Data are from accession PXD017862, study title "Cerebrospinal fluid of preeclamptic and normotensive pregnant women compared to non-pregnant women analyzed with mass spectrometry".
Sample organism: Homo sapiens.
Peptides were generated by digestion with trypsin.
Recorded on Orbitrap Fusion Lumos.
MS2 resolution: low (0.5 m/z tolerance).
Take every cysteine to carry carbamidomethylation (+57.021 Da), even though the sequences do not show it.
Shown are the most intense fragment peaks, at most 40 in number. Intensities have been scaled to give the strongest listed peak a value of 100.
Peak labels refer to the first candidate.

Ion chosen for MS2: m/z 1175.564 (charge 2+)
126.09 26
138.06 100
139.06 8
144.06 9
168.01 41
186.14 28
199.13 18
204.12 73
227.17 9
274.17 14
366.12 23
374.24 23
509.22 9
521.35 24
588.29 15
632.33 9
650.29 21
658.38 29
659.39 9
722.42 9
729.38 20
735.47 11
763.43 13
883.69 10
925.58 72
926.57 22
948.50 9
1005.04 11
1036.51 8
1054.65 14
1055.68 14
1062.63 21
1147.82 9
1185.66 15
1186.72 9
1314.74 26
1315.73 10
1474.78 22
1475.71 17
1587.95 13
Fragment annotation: 204.12 = y2; 374.24 = y4; 521.35 = y5; 658.38 = y6; 729.38 = y7; 925.58 = y9; 1054.65 = y10; 1185.66 = y11; 1314.74 = y12; 1474.78 = y13; 1587.95 = y14; 1005.04 = y19^2; 1062.63 = y20^2; 227.17 = b2; 763.43 = b8; 1036.51 = b10; 186.14 = y2-H2O; 199.13 = a2; 735.47 = a8; 659.39 = y6+i; 926.57 = y9+i; 1186.72 = y11+i; 1315.73 = y12+i; 1475.71 = y13+i
Peptide: IIDGGSGYLCEMEPVAHFGLGK
How sure: 0.99
Other candidates: none
Calculated mass: 2349.1133 Da
Backbone bonds with an ion: 13 of 21
Precursor neutral mass: 2349.113 Da